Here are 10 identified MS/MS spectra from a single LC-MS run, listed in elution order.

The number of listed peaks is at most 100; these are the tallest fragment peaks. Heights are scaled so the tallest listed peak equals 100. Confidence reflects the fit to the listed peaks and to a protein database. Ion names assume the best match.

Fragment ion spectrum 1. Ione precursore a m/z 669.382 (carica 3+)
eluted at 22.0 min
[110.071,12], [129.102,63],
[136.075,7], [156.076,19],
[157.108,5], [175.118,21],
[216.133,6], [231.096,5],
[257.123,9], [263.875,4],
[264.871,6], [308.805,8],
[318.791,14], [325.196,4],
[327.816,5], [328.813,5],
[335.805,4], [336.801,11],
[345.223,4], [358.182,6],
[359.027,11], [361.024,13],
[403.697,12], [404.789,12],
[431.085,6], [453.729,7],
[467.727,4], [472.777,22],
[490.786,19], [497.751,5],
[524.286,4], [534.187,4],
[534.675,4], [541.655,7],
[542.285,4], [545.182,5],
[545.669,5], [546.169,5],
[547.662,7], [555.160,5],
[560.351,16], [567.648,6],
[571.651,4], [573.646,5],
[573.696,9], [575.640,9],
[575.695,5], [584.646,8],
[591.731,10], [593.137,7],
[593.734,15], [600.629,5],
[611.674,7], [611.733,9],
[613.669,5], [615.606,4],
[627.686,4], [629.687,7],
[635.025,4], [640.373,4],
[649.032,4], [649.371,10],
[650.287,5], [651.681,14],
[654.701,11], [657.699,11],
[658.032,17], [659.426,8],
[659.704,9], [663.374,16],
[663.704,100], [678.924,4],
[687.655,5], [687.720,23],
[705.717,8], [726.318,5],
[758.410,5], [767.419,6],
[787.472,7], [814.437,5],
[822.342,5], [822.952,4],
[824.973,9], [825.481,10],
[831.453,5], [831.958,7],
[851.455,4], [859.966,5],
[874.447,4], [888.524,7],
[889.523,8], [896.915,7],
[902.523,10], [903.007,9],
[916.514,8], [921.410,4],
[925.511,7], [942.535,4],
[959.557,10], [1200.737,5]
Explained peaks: parent-NH3^3 at 663.704, y1 at 175.118, y5 at 560.351, parent-H2O^3 at 663.374, b6^2 at 403.697, y9 at 959.557, y14^2 iso1 at 825.481, y14^2 at 824.973, b16^2 at 916.514, y8 iso1 at 889.523, b14^2 iso1 at 831.958, y8 at 888.524, y7 at 787.472, imm Y at 136.075, b3 at 358.182, b14^2 at 831.453, b15^2 at 859.966, b5 at 650.287, y1-H2O at 157.108, y11 at 1200.737, b13-H2O^2 at 758.410, b15-NH3^2 at 851.455, y12^2 at 678.924, y9-NH3 at 942.535, y3 at 345.223, b8^2 at 524.286
ID: SNRYERLKATQVSKGIR (confidence 0.99)

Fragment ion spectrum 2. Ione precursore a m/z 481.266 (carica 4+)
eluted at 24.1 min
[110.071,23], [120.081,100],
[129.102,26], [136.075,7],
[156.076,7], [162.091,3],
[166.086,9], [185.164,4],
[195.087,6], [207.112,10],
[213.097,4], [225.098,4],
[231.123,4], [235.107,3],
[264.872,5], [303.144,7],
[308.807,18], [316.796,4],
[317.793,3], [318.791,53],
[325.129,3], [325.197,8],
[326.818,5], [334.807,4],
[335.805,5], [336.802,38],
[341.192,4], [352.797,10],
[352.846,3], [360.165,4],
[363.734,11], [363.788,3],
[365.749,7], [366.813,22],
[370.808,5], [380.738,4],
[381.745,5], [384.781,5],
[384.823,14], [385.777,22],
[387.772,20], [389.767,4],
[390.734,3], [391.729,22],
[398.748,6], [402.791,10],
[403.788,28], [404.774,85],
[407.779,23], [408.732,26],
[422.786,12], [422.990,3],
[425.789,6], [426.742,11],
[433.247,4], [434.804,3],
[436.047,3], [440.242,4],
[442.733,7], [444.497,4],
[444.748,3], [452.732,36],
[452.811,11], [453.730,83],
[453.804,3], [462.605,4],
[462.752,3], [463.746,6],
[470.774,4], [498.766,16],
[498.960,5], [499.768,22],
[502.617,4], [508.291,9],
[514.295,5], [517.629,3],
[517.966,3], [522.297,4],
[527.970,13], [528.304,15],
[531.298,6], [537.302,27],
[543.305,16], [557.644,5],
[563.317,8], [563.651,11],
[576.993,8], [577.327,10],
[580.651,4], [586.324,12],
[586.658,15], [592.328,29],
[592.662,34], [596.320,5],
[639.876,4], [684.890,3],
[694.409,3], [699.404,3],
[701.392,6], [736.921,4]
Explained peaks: imm F at 120.081, y14^3 iso1 at 592.662, y14^3 at 592.328, imm H at 110.071, b14^3 iso1 at 586.658, b14^3 at 586.324, y13^3 iso1 at 563.651, y7^2 at 426.742, a2 at 207.112, y1 at 166.086, y13^3 at 563.317, y2 at 303.144, b10^3 at 433.247, y14^4 at 444.497, y3 at 360.165, y14^4 iso1 at 444.748, y12^3 iso1 at 517.966, y12^3 at 517.629, b2 at 235.107
ID: FSHSRWLRKVKHGHF (confidence 0.98)

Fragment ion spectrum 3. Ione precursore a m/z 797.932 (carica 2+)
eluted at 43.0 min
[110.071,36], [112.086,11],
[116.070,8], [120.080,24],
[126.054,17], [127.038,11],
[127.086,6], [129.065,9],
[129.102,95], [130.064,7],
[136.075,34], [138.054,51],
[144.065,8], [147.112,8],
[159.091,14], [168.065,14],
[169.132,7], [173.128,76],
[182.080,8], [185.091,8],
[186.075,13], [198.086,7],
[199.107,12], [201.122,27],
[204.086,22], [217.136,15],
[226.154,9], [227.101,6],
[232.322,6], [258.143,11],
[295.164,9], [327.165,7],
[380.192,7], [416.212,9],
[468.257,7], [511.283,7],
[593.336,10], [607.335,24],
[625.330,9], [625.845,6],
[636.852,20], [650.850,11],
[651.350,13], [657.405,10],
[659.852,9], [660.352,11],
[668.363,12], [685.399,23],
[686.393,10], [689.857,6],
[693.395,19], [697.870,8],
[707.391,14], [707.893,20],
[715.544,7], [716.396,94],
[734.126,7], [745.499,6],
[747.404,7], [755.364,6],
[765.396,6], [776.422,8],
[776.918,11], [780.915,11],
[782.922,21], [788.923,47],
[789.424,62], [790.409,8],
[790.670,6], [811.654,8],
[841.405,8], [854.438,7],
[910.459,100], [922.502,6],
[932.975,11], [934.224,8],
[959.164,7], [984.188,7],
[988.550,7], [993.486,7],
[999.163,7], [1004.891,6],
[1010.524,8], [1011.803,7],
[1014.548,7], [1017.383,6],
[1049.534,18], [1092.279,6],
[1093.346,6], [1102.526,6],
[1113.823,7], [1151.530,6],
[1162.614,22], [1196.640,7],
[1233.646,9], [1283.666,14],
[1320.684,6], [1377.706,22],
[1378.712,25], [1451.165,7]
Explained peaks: y8 at 910.459, a2 at 173.128, parent-H2O^2 iso1 at 789.424, parent-H2O^2 at 788.923, imm Y at 136.075, b2 at 201.122, y13-NH3 iso1 at 1378.712, b12^2 at 607.335, b7 at 685.399, y10-NH3 at 1162.614, y13-NH3 at 1377.706, b14^2 iso1 at 707.893, y9-NH3 at 1049.534, b13-NH3 at 1283.666, b14^2 at 707.391, b13^2 iso1 at 651.350, b7-NH3 at 668.363, b13^2 at 650.850, b3 at 258.143, imm R-NH3 at 112.086, y12-H2O^2 at 660.352, a7 at 657.405, y11-NH3 at 1233.646, y5 at 625.330, y2 at 295.164, b5 at 416.212, y13^2 at 697.870, y1 at 182.080, b4-H2O at 327.165, b6-H2O at 511.283, b12-NH3 at 1196.640, y12-NH3 at 1320.684, y11^2 at 625.845
ID: SLGSALRPSTSRSLY (confidence 0.99)

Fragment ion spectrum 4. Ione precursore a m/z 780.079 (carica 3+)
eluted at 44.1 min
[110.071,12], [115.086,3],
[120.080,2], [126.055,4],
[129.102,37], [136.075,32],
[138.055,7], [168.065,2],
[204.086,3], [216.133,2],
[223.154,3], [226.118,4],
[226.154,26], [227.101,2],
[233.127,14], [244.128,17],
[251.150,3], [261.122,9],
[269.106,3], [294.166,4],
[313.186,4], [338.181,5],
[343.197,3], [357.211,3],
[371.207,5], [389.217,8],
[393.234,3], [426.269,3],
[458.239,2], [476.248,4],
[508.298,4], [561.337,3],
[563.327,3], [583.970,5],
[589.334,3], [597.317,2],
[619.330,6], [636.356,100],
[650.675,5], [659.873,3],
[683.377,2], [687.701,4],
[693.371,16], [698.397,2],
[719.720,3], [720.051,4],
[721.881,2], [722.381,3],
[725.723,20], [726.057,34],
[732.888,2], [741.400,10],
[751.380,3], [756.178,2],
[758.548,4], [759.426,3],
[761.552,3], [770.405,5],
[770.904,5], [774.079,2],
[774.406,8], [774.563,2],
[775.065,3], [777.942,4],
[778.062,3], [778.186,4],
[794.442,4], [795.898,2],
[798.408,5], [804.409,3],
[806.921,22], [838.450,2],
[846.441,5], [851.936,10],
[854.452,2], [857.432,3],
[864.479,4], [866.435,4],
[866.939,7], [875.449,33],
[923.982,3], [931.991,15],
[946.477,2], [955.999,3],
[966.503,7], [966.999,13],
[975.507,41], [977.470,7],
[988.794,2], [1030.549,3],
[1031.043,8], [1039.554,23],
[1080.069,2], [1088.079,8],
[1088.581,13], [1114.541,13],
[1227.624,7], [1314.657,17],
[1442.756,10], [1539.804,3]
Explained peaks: y5 at 636.356, y16^2 at 975.507, y18^3 iso1 at 726.057, y14^2 at 875.449, imm Y at 136.075, PK internal at 226.154, y17^2 at 1039.554, y13^2 at 806.921, y18^3 at 725.723, y2 at 244.128, y17^3 at 693.371, y15^2 at 931.991, a2 at 233.127, y16-NH3^2 at 966.999, y18^2 iso1 at 1088.581, imm H at 110.071, b14^2 at 851.936, y12^2 at 741.400, b2 at 261.122, y18^2 at 1088.079, b3 at 389.217, y17-NH3^2 at 1031.043, parent-NH3^3 at 774.406, y14-NH3^2 at 866.939, y16-H2O^2 at 966.503, y5-NH3 at 619.330, y13-NH3^2 at 798.408, b3-H2O at 371.207, SLH internal at 338.181, y16^3 at 650.675, b4 at 476.248, PKS internal at 313.186, y2-H2O at 226.118, HR internal at 294.166, y11^2 at 659.873, y6 at 751.380, LH-CO internal at 223.154, LH internal at 251.150, a5 at 561.337, y3 at 343.197, HM internal at 269.106, b5 at 589.334, y17-H2O^2 at 1030.549, b7 at 857.432, PKSLH internal at 563.327, PKSL internal at 426.269, HRV internal at 393.234, y2-NH3 at 227.101, b4-H2O at 458.239, KS internal at 216.133, parent-H2O^3 at 774.079, y12-NH3^2 at 732.888
ID: YPKSLHMYANRLLDHRVPQ (confidence 0.99)

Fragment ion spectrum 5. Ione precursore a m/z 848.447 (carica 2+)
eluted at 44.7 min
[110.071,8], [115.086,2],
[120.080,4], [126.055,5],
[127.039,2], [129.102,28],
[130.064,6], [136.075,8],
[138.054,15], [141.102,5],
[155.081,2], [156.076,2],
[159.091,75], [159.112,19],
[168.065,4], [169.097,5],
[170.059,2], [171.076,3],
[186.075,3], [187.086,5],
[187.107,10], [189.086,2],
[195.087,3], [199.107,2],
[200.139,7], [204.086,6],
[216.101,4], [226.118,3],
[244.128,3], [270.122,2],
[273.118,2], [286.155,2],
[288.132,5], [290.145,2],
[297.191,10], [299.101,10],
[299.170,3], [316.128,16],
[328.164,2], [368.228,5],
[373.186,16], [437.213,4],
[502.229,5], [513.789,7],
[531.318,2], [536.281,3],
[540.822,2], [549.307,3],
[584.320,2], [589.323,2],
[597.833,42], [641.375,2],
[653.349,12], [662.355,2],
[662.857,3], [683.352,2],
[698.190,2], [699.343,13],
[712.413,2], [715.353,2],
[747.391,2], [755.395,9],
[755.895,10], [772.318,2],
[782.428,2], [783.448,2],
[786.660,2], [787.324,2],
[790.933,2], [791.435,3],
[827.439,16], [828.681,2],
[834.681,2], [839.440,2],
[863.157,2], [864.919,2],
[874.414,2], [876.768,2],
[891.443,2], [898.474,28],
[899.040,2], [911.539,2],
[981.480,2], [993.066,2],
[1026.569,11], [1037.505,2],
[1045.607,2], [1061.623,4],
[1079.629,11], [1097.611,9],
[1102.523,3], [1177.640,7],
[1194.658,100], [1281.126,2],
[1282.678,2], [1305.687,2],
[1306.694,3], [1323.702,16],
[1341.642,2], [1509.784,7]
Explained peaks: y10 at 1194.658, imm W at 159.091, y10^2 at 597.833, y7 at 898.474, a2 at 159.112, b3 at 373.186, WE internal at 316.128, y6 at 827.439, y11 at 1323.702, y5 at 699.343, y11-H2O^2 at 653.349, y8 at 1026.569, y12^2 iso1 at 755.895, b2 at 187.107, PAK internal at 297.191, y12^2 at 755.395, y9 at 1097.611, imm Y at 136.075, AK internal at 200.139, y10-NH3 at 1177.640, y12 at 1509.784, y8^2 at 513.789, WE-CO internal at 288.132, PAKA internal at 368.228, b4 at 502.229, b2-H2O at 169.097, imm F at 120.080, y3 at 437.213, y4 at 536.281, y9^2 at 549.307, y11-H2O iso1 at 1306.694, y11^2 iso1 at 662.857, y11^2 at 662.355, y11-H2O at 1305.687, y2 at 290.145, VW internal at 286.155, y10-NH3^2 at 589.323, y2-NH3 at 273.118, parent-H2O^2 at 839.440
ID: SVWEPAKAKYVFRD (confidence 0.99)

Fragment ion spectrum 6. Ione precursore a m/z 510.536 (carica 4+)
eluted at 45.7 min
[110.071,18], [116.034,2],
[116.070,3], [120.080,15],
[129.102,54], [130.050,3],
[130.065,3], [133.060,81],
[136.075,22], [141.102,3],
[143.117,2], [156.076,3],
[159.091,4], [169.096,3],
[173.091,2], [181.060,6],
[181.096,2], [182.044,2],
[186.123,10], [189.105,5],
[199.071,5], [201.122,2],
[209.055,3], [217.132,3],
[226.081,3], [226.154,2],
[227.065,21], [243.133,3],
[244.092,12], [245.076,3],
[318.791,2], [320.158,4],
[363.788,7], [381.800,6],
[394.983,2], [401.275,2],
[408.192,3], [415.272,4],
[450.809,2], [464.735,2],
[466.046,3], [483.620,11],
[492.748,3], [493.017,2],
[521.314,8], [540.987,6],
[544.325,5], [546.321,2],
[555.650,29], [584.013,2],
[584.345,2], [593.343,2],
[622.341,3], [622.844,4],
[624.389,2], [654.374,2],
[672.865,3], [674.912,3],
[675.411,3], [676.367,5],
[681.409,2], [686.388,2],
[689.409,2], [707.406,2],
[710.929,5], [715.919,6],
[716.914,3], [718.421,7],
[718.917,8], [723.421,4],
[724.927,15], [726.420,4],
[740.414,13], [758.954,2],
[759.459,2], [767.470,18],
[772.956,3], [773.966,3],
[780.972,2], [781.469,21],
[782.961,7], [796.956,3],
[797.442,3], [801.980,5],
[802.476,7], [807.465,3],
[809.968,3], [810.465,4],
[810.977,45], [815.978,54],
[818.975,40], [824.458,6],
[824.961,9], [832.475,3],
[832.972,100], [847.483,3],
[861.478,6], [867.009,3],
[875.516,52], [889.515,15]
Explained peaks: b14^2 at 832.972, y1 at 133.060, b14^3 at 555.650, imm Y at 136.075, b13^2 at 781.469, imm F at 120.080, b15^2 at 889.515, b12^2 at 724.927, y2-H2O at 244.092, b12^3 at 483.620, b2 at 186.123, b14-NH3^2 iso1 at 824.961, b13^3 at 521.314, b12-H2O^2 at 715.919, b14-NH3^2 at 824.458, b7^2 at 415.272, y2-NH3 at 245.076, b13-NH3^2 at 772.956, b2-NH3 at 169.096, y1-NH3 at 116.034, b10^2 at 624.389, b11^2 at 681.409, b15^3 at 593.343
ID: GKKLRVFVYRNSLCIEN (confidence 0.99)

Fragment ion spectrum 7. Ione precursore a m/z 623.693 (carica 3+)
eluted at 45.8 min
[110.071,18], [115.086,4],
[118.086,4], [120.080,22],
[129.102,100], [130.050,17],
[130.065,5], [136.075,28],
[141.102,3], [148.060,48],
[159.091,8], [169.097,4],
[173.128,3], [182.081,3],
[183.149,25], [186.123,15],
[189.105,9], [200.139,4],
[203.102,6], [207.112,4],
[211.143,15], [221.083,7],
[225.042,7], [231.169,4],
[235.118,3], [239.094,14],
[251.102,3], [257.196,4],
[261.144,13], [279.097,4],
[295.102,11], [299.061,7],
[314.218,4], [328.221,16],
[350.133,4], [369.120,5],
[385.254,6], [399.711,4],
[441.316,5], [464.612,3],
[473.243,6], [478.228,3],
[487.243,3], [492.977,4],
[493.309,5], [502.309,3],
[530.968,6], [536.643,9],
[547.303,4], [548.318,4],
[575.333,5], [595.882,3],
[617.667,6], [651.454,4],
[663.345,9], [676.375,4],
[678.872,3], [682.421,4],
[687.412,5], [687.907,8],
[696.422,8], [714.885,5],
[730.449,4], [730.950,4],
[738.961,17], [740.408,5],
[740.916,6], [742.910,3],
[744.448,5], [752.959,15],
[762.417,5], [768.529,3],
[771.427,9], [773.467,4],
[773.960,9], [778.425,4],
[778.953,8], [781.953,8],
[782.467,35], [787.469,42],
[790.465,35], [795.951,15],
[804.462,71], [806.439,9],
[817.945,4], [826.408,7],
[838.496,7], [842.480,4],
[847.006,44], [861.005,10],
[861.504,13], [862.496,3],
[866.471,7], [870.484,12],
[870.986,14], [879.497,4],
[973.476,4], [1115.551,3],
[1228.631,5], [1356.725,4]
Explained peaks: imm Y at 136.075, imm F at 120.080, y3 at 328.221, b2 at 186.123, b13^2 at 771.427, b6 at 663.345, b7 at 826.408, b4 at 385.254, b12^2 at 714.885, b13-H2O^2 at 762.417, y13^2 at 778.425, b8 at 973.476, b2-NH3 at 169.097, b5 at 548.318, y2 at 231.169, y1 at 118.086, y14^2 at 842.480, b3 at 314.218, b8^2 at 487.243, y7 at 768.529, y12^2 at 742.910
ID: GKKAYDYFQAKKIPIV (confidence 0.99)

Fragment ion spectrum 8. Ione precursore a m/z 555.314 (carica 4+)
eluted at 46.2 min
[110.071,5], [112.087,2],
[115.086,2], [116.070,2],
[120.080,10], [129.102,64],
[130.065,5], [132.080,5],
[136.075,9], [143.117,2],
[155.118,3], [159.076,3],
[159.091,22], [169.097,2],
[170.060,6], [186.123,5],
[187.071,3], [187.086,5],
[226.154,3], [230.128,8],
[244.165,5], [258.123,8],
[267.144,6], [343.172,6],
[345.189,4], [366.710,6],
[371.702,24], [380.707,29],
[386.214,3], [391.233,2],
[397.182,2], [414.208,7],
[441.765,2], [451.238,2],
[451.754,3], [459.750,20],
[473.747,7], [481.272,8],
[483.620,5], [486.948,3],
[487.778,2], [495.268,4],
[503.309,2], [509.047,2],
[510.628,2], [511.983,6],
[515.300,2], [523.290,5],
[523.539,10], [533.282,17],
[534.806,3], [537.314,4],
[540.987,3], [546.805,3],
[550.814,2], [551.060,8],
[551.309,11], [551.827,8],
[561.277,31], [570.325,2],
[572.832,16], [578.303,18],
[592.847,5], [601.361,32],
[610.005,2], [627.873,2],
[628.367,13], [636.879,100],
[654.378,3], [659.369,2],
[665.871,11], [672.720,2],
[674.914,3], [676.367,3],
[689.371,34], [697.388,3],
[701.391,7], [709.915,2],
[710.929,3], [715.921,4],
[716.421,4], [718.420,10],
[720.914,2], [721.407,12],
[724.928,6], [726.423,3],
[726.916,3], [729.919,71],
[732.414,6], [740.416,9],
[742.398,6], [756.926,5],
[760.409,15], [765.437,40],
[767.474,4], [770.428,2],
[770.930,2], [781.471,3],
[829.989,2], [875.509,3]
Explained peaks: y11^2 at 636.879, y12^2 at 729.919, y1-H2O at 129.102, y13^2 at 765.437, b6 at 689.371, y10^2 at 601.361, b5 at 561.277, b7^2 at 380.707, b7-H2O^2 at 371.702, imm W at 159.091, a5 at 533.282, b7 at 760.409, y11-NH3^2 at 628.367, y12-NH3^2 at 721.407, parent-NH3^4 iso1 at 551.309, imm F at 120.080, AW internal at 258.123, parent-NH3^4 at 551.060, AW-CO internal at 230.128, y9^2 at 551.827, b4 at 414.208, b8^2 at 473.747, a7 at 732.414, b7-H2O at 742.398, b3 at 343.172, y2 at 244.165, y10-NH3^2 at 592.847, y13-NH3^2 at 756.926, b6^2 at 345.189, y12^3 at 486.948, a4 at 386.214, a2 at 159.076, y2-H2O at 226.154, y7 at 875.509, b2 at 187.071, y13^3 at 510.628, y11-H2O^2 at 627.873, b4-NH3 at 397.182, RAFK internal at 503.309, y3 at 391.233, y12-H2O^2 at 720.914, parent-H2O^4 at 550.814, b16^3 at 610.005, imm R-NH3 at 112.087
ID: GERAFKAWAVARLSQRFPK (confidence 0.99)

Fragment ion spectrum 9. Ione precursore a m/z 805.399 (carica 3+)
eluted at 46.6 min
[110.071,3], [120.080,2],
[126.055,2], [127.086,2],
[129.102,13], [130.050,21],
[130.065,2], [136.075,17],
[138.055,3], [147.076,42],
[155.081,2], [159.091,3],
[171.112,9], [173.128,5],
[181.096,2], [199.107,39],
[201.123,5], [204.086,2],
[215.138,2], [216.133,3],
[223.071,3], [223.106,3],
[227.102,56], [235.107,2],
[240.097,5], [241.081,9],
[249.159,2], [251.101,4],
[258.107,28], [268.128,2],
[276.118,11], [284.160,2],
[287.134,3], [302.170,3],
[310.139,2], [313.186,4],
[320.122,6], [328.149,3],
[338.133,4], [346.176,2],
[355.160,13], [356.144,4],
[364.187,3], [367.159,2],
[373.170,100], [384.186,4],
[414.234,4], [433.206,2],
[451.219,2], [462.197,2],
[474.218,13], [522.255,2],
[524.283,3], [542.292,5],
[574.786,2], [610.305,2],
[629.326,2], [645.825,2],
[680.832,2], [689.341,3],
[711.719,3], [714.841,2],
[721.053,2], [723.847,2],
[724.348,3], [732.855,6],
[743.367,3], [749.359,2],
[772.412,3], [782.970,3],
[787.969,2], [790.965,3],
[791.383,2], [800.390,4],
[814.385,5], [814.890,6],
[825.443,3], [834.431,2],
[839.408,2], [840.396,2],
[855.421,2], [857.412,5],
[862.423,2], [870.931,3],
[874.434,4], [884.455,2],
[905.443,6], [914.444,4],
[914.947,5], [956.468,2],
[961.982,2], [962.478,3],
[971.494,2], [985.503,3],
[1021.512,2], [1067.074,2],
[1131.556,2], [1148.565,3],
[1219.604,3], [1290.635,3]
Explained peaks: y3 at 373.170, PE internal at 227.102, y1 at 147.076, b2 at 199.107, y2-H2O at 258.107, y1-NH3 at 130.050, imm Y at 136.075, y3-H2O at 355.160, y4 at 474.218, y2 at 276.118, a2 at 171.112, b15^2 iso1 at 814.890, b17-H2O^2 at 905.443, b14^2 at 732.855, SSY-H2O internal at 320.122, b15^2 at 814.385, b5 at 542.292, b17^2 iso1 at 914.947, b8 at 857.412, LS-CO internal at 173.128, LS internal at 201.123, b4 at 414.234, PSK internal at 313.186, SSY internal at 338.133, b17^2 at 914.444, y3-NH3 at 356.144, SY internal at 251.101, b16^2 at 870.931, b9 at 985.503, SY-CO internal at 223.106, b12 at 1290.635, SLT internal at 302.170, b11 at 1219.604, TPE internal at 328.149, SK internal at 216.133, SYL internal at 364.187, b7 at 743.367, b13^2 at 689.341, b5-H2O at 524.283, b14-NH3^2 at 724.348, b18-NH3^2 at 962.478, b10 at 1148.565, b14-H2O^2 at 723.847, YA internal at 235.107, SYL-H2O internal at 346.176, b11^2 at 610.305, LT internal at 215.138, b6 at 629.326, b19^2 at 1021.512, SLT-H2O internal at 284.160, b12^2 at 645.825, SSYL internal at 451.219, b3-H2O at 268.128, b13-NH3^2 at 680.832, b10^2 at 574.786, b18-H2O^2 at 961.982, TPE-H2O internal at 310.139, b2-H2O at 181.096, b16-NH3^2 at 862.423
ID: TPSKQSNNKYAASSYLSLTPEQ (confidence 0.99)

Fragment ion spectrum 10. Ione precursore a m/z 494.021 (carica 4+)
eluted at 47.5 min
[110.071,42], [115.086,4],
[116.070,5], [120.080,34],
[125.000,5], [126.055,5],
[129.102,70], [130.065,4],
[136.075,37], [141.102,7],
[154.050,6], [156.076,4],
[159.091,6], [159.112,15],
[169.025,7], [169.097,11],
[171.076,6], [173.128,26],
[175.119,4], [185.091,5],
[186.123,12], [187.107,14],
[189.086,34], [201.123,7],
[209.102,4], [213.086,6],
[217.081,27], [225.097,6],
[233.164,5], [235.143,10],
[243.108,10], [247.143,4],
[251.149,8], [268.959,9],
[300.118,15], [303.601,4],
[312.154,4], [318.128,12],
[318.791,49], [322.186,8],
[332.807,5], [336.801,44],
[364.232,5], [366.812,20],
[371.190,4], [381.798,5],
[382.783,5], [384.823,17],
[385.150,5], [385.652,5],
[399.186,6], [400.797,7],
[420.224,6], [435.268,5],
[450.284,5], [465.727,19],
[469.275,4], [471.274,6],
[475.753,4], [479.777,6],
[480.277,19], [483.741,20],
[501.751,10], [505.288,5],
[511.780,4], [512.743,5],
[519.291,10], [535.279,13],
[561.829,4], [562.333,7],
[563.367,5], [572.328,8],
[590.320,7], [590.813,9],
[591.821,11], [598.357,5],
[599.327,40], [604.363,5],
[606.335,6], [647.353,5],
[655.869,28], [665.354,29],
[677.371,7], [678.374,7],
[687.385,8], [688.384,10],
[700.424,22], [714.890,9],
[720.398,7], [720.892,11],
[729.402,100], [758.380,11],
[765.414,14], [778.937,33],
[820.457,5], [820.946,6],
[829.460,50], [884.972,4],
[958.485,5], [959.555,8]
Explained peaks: y11^2 at 729.402, y1-H2O at 129.102, y13^2 at 829.460, imm H at 110.071, y9^2 at 599.327, imm F at 120.080, y12^2 at 778.937, y10^2 at 655.869, y5 at 700.424, a2 at 159.112, SET-H2O internal at 300.118, b2 at 187.107, SET internal at 318.128, y11-NH3^2 at 720.892, b2-H2O at 169.097, y9-NH3^2 at 590.813, y11-H2O^2 at 720.398, y9-H2O^2 at 590.320, y13-NH3^2 at 820.946, b4-H2O at 399.186, y4 at 563.367, y13-H2O^2 at 820.457, y10-NH3^2 at 647.353, y3 at 450.284, y14-H2O^2 at 884.972
ID: VSETVFLPREDHLFRK (confidence 0.99)
Looks chimeric with: AGKYVPAIAHLIHS [z=3] - y2 at 243.108, b4 at 420.224, y4 at 469.275, b5 at 519.291, y5 at 606.335, y6 at 677.371, b7 at 687.385

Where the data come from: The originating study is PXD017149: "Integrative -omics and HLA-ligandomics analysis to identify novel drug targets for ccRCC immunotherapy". Sample: Homo sapiens. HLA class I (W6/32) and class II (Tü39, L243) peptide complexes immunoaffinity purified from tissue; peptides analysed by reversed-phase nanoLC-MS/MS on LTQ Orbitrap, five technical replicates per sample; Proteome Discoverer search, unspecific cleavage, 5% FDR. Conditions of this sample: material: tumor tissue; clinical group: clear cell renal cell carcinoma; extract: HLA class II peptides (Tü39 and L243 immunoprecipitation). Enzyme field: none; sample not digested. Measured on LTQ Orbitrap (HCD).